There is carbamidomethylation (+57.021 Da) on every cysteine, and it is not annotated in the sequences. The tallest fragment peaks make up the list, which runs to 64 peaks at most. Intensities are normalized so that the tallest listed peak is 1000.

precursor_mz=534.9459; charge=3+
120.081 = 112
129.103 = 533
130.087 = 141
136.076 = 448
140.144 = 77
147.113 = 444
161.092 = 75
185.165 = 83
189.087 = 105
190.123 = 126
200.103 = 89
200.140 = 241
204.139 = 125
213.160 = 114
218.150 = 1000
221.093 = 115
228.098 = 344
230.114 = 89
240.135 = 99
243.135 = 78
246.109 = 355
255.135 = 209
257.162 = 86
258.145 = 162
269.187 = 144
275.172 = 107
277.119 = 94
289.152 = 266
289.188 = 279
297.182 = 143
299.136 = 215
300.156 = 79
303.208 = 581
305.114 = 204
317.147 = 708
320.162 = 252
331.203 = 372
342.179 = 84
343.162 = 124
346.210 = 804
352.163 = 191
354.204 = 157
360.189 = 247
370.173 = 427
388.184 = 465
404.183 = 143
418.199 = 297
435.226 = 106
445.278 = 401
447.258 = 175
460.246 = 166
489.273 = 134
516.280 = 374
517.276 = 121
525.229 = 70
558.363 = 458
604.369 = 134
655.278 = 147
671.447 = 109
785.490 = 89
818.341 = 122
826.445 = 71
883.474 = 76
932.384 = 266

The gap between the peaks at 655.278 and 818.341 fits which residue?
The distance between the peaks is 163.063, which fits the residue mass of tyrosine (Y), 163.063.

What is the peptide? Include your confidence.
{"M(ox)TKDYYNILGIQK": "near certain, 99%"}

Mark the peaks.
y1-H2O = 129.10 | y1-NH3 = 130.09 | imm Y = 136.08 | y1 = 147.11 | y2-H2O = 257.16 | y2-NH3 = 258.15 | y2 = 275.17 | y4 = 445.28 | y5 = 558.36 | b5 = 655.28 | y6 = 671.45 | y7 = 785.49 | b6 = 818.34 | b7 = 932.38

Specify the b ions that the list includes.
b5, b6 and b7.

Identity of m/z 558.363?
Ion y5 is the peak at m/z 558.363: the last 5 residues (LGIQK), charge 1+.